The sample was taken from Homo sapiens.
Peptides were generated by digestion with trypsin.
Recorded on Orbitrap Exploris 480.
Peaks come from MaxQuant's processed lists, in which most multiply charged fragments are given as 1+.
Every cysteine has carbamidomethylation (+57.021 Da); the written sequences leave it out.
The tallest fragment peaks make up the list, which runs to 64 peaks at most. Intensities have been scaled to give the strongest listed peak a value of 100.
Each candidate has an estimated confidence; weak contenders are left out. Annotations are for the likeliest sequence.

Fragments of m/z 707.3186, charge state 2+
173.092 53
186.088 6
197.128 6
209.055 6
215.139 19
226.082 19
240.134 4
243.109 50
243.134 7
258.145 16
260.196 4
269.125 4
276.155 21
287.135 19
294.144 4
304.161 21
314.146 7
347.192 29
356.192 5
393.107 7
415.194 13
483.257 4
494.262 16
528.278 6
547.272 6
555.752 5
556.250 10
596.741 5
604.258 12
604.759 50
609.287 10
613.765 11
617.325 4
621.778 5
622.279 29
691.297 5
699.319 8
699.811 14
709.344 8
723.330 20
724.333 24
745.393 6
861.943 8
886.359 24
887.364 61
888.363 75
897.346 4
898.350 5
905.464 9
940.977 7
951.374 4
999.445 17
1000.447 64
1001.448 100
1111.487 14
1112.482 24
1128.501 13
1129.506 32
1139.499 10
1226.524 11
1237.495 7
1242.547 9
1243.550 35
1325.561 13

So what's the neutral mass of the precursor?
1412.623 Da. Working: subtract the proton mass 1.00728 from the m/z, then multiply by 2.

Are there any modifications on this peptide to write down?
Yes, the peptide has dioxidation on M6.

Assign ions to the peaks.
276.155 is y2+ +EK; 347.192 is y3+ +A; 494.262 is y4+ +F; 609.287 is y5+ +D; 723.330 is y6+ +N; 886.359 is y7+ +M(diox); 999.445 is y8+ +L; 173.092 is b2+ +TA; 287.135 is b3+ +N; 415.194 is b4+ +Q; 528.278 is b5+ +L; 258.145 is y2-H2O+; 269.125 is b3-H2O+; 314.146 is internal-ANQ; 356.192 is internal-NQL; 393.107 is internal-M(diox)ND

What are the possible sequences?
  TANQLM(diox)NDFAEK | 0.90

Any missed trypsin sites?
Zero.

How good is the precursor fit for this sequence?
Calculation gives m/z 707.3194, hence an error of -1.1 ppm.

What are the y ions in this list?
y2, y3, y4, y5, y6, y7 and y8.